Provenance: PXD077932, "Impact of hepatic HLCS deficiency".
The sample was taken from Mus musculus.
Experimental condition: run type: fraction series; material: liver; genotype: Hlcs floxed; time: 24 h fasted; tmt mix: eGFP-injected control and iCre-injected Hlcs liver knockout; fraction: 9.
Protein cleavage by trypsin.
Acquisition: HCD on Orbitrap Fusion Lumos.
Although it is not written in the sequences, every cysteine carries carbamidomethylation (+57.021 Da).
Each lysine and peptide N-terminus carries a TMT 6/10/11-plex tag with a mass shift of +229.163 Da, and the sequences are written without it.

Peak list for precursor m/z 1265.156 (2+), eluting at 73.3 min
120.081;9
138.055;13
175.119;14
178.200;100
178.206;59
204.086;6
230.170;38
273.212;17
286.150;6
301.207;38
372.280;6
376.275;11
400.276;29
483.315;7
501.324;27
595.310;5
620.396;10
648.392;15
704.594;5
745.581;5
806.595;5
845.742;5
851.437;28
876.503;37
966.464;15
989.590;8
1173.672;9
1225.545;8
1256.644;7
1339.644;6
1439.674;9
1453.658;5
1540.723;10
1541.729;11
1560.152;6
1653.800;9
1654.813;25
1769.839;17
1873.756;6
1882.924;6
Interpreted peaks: y1+ = 175.119; y7+ = 851.437; y8+ = 966.464; y11+ = 1225.545; y13+ = 1439.674; y14+ = 1540.723; y15+ = 1653.800; b1+ = 301.207; b2+ = 400.276; b3+ = 501.324; b4+ = 648.392; b6+ = 876.503; b7+ = 989.590; y2-NH3+ = 286.150; b3-H2O+ = 483.315; b9-H2O+ = 1173.672; a1+ = 273.212; a2+ = 372.280; a4+ = 620.396; p-NH3++ = 1256.644; immonium F = 120.081; tag ion = 230.170; y14+ isotope = 1541.729
ID: AVTFIDLTTLSGDDTFSNVQR
ID confidence: 99%
Other possibilities: none
Modified residues: only the fixed ones
Formula: C108[13C]4H178N27[15N]O38
Calculated mass: 2528.2961 Da
Bond coverage: 11 of 20
Precursor neutral mass: 2528.297 Da